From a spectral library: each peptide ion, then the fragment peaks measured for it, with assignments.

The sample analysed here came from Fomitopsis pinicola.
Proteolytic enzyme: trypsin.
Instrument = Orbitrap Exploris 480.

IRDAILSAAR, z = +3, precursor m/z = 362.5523
226.563,1000 404.223,779[y(4)] 569.343,515[b(5)] 158.964,471 251.046,408
286.923,405 226.531,385 285.916,384 456.256,372[b(4)] 250.944,357
175.119,355[y(1)] 268.954,344 285.873,335 541.349,301[a(5)] 517.308,301[y(5)]
189.931,300 149.024,279 268.919,240 303.926,235 248.981,227
120.081,219 380.902,199 129.103,190 317.193,177[y(3)] 158.092,166[y(1)-NH3]
344.932,164 428.267,152 229.131,147[y(2)-NH3] 320.055,146 267.863,144
191.928,130 147.113,126 287.870,123 159.078,121 763.245,119
571.340,112 925.898,108 209.936,105 206.536,97 157.018,94
P(correct): 0.99